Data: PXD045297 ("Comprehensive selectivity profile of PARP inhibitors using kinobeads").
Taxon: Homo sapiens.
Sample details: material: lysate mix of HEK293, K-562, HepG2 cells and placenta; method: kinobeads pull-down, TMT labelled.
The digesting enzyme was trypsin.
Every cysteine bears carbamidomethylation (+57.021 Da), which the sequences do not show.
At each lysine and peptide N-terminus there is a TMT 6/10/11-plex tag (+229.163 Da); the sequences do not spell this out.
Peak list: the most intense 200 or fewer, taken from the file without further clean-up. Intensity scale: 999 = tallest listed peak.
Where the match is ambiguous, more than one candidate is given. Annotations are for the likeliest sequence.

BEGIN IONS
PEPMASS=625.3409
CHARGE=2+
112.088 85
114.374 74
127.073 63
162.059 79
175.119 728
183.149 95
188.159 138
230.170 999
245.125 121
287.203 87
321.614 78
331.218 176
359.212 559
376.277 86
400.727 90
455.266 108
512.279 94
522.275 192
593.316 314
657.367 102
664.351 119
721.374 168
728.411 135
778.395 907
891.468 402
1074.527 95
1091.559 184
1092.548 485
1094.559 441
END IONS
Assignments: 175.119 = y1 +R, 657.367 = y7, 728.411 = y8 +A, 891.468 = y9 +Y, 359.212 = b1 +E, 522.275 = b2 +Y, 593.316 = b3 +A, 664.351 = b4 +A, 721.374 = b5 +G, 778.395 = b6 +G, 245.125 = y2-17, 455.266 = y4-17, 512.279 = y5-17, 331.218 = a1, 112.088 = immonium R-17, 230.170 = whole tag
Proposed sequence: EYAAGGPLSR - secure, 99%
Modified residues: only the fixed ones; Molecular formula: C52[13C]4H89N14[15N]O17; Monoisotopic mass: 1248.6665 Da; Mass error: +0.6 ppm; Intensity explained: 72%; Backbone bonds with an ion: 7 of 9; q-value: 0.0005; Source protein: Mitogen-activated protein kinase kinase kinase 11 (MAP3K11, Q16584); Protein's organism: Homo sapiens; Termini: one end was not made by the enzyme